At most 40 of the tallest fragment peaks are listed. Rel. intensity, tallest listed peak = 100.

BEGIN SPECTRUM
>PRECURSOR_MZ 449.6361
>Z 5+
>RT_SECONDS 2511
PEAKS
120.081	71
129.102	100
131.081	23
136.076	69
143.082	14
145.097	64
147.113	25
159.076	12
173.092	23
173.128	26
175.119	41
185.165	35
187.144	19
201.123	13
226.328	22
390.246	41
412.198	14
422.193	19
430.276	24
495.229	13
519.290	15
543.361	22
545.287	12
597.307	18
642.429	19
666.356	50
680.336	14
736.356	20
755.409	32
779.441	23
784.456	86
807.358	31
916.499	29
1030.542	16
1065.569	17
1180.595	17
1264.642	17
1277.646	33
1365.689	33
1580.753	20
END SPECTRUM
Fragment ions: 120.081 immonium F, 136.076 immonium Y, 145.097 a2+, 173.092 b2+, 173.128 VT-CO internal, 175.119 y1+, 201.123 VT internal, 390.246 y3+, 495.229 NKDH internal, 519.290 y4+, 597.307 y9++, 666.356 y5+, 779.441 y6+, 916.499 y7+, 1030.542 y8+, 1264.642 y10+, 1365.689 y11+
Proposed sequence: TANKDHLVTAYNHLFESKR (prob. 99%)
Calculated monoisotopic mass: 2243.1447 Da; Matched intensity: 47%; Cleavages seen: 11 of 18; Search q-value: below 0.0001; From protein: peptidylprolyl isomerase (Fkbp3, A0A8I6AGJ8); Location: 53-71

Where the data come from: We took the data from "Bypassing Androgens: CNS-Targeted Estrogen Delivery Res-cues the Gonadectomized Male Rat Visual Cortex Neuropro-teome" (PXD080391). Species: Rattus norvegicus. Recorded for this sample: strain: Brown Norway; material: visual cortex; treatment: orchiectomy. The proteins had been digested by trypsin. Source instrument: Orbitrap Exploris 480.